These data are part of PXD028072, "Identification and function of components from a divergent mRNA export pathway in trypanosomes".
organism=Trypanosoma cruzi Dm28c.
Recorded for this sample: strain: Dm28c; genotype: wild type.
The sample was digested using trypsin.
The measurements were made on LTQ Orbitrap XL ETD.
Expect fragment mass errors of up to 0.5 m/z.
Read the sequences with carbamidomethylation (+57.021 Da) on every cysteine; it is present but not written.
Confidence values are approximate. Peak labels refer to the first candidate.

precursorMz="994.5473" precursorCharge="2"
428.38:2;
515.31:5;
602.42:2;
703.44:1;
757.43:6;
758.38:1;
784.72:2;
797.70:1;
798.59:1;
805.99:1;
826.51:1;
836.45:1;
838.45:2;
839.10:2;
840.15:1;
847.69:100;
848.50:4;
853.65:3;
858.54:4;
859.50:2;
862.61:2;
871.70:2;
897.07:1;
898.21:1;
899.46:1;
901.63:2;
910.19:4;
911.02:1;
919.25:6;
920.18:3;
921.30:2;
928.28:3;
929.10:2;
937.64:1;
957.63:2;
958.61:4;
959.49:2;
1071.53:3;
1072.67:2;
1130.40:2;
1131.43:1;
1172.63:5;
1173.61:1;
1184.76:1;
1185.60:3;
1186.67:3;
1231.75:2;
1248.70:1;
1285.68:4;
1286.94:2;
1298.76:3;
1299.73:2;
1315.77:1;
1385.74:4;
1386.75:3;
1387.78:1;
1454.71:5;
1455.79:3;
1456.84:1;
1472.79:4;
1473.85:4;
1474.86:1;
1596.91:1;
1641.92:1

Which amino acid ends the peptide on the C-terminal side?
Residue: lysine (K).

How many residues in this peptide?
18 amino acid residues.

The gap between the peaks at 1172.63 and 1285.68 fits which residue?
The interval measures 113.05 and matches leucine or isoleucine (L/I), residue mass 113.08.

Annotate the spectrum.
* 428.38 = y4
* 757.43 = y7 +PTM
* 858.54 = y8 +T
* 1071.53 = y10 +NV
* 1172.63 = y11 +T
* 1285.68 = y12 +I
* 847.69 = y16 2+
* 838.45 = y16-H2O 2+
* 758.38 = y7 iso1
* 859.50 = y8 iso1
* 1072.67 = y10 iso1
* 1173.61 = y11 iso1

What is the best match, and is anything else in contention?
FFPPTIITNVTPTMPIAK 98%

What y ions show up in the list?
y4, y7, y8, y10, y11, y12 and y16.

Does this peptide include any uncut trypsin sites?
Missed cleavages: none.